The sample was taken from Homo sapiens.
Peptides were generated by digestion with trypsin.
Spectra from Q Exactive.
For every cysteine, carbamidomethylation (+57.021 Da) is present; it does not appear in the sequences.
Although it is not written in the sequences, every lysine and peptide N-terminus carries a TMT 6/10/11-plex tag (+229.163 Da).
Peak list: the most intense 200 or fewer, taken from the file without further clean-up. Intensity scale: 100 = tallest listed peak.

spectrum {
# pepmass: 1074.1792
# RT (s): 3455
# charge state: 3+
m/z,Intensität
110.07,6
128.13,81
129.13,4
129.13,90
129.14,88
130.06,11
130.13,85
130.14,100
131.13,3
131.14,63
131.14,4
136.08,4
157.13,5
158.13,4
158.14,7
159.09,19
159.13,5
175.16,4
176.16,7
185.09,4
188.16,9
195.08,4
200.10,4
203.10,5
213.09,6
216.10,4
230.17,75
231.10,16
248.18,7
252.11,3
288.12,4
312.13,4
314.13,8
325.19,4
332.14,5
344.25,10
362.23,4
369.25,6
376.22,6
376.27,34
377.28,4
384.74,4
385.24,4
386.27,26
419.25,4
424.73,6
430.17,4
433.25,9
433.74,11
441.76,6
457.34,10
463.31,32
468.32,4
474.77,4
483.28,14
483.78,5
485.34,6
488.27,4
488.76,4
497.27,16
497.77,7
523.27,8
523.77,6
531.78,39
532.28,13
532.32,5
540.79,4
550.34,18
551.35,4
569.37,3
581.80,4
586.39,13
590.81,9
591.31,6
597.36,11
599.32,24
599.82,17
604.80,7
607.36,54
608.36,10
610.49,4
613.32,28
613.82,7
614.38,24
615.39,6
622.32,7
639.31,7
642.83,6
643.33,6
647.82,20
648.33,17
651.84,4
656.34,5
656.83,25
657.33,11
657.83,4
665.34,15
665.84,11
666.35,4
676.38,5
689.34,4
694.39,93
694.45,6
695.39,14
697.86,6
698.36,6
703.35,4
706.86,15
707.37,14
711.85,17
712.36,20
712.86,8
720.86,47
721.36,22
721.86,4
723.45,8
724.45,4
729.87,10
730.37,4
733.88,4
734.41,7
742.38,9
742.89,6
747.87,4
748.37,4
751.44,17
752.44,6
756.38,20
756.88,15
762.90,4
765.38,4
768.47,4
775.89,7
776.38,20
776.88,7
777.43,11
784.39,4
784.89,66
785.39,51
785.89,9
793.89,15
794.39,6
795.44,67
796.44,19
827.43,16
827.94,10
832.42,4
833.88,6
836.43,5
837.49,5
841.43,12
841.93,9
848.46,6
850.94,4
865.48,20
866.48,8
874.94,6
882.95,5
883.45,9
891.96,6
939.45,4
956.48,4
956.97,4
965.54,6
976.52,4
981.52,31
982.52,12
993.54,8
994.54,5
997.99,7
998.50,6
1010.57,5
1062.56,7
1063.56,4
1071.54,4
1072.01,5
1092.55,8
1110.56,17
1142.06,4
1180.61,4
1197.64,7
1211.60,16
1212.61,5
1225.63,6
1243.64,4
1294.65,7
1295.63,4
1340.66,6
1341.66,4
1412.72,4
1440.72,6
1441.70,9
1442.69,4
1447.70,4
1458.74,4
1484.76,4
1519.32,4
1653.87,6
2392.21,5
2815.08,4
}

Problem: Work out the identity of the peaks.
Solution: y1 (376.27); y2 (463.31); y3 (550.34); y4 (607.36); y5 (694.39); y6 (795.44); y7 (981.52); y8 (1110.56); y9 (1211.60); y10 (1340.66); y11 (1441.70); b1 (386.27); b2 (485.34); b3 (614.38); b4 (751.44); b4(2+) (376.22); b5 (865.48); b5(2+) (433.25); b6 (993.54); b6(2+) (497.27); b12(2+) (833.88); y3-18 (532.32); y5-18 (676.38); y6-18 (777.43); y8-18 (1092.55); y11-18(2+) (712.36); b2-17 (468.32); b3-17 (597.36); b4-17 (734.41); b5-17 (848.46); b5-17(2+) (424.73); b6-17 (976.52); b6-18(2+) (488.27); b6-17(2+) (488.76); b7-98 (1062.56); b7-98(2+) (531.78); b8-98 (1225.63); b8-98(2+) (613.32); b9-98(2+) (656.83); b10-98 (1440.72); b10-98(2+) (720.86); b11-98(2+) (756.38); b12-98(2+) (784.89); b13-98(2+) (841.43); b14-98(2+) (891.96); b15-98(2+) (956.48); b17-98(2+) (1071.54); a2 (457.34); a3 (586.39); a4 (723.45); a5 (837.49); a6 (965.54); QA internal (200.10); TE-28 internal (203.10); TE-18 internal (213.09); SQ internal (216.10); TE internal (231.10); HN internal (252.11); TET-18 internal (314.13); TET internal (332.14); imm(H) (110.07); imm(Y) (136.08); imm(W) (159.09); tag ion (230.17); tag reporter (128.13); tag reporter (129.13); tag reporter (129.13); tag reporter (129.14); tag reporter (130.13); tag reporter (130.14); tag reporter (131.13); tag reporter (131.14); tag reporter (131.14); y1 13C (377.28); b6(2+) 13C (497.77); b7-98(2+) 13C (532.28); y3 13C (551.35); y4 13C (608.36); b8-98(2+) 13C (613.82); b3 13C (615.39); b9-98(2+) 13C (657.33); b9-98(2+) 13C2 (657.83); y5 13C (695.39); y11-18(2+) 13C (712.86); b10-98(2+) 13C (721.36); b10-98(2+) 13C2 (721.86); a4 13C (724.45); b4 13C (752.44); b11-98(2+) 13C (756.88); b12-98(2+) 13C (785.39); b12-98(2+) 13C2 (785.89); y6 13C (796.44); b13-98(2+) 13C (841.93); b5 13C (866.48); y7 13C (982.52); b6 13C (994.54); b7-98 13C (1063.56); y9 13C (1212.61); y10 13C (1341.66)

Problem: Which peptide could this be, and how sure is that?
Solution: RVEHNQS[+79.9663]YSQAGITETEWTSGSSK (very strong)

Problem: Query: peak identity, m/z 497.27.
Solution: The annotation at m/z 497.27 is b6(2+), which stands for the first 6 residues (RVEHNQ), charge 2+.

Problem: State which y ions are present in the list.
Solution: y1, y2, y3, y4, y5, y6, y7, y8, y9, y10 and y11.